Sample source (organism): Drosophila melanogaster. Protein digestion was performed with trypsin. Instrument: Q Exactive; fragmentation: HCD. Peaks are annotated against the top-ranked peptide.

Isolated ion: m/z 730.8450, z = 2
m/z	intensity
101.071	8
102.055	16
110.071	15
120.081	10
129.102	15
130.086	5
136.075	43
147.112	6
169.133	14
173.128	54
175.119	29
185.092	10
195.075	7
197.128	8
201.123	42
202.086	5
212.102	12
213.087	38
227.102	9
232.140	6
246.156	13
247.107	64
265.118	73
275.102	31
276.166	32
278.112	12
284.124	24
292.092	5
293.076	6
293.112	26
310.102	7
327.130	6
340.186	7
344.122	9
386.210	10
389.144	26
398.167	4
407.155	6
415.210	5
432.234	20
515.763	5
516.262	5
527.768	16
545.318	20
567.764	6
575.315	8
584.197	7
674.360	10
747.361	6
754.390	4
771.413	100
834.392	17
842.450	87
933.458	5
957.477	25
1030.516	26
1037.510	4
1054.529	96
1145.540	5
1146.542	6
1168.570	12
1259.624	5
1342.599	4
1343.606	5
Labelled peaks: [(771.413, "y6"), (1054.529, "y9"), (842.450, "y7"), (265.118, "a2"), (136.075, "imm. Y"), (213.087, "internal-PD"), (275.102, "b2-18"), (175.119, "y1"), (293.112, "b2"), (389.144, "b3-18"), (957.477, "y8"), (284.124, "internal-PDA"), (545.318, "y4"), (432.234, "y3"), (102.055, "a1"), (527.768, "y9^2+"), (246.156, "y2"), (1168.570, "y10"), (212.102, "internal-NP"), (278.112, "internal-YN"), (386.210, "y6^2+"), (185.092, "internal-PD-28"), (674.360, "y5"), (227.102, "internal-PE"), (340.186, "internal-PEI"), (407.155, "b3"), (327.130, "internal-NPD"), (415.210, "y3-17"), (1037.510, "y9-17"), (754.390, "y6-17"), (398.167, "internal-NPDA")]
ID: EYNPDAPEIWAR
Chance of being right: 0.99
PTMs: none
Elemental formula: C66H93N17O21
Calculated monoisotopic mass: 1459.6732 Da
Precursor error: +1.5 ppm
Matched intensity: 65%
Bond coverage: 10 of 11
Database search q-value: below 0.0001
Measured neutral mass: 1459.675 Da
Order not shown by the fragments: E1-Y2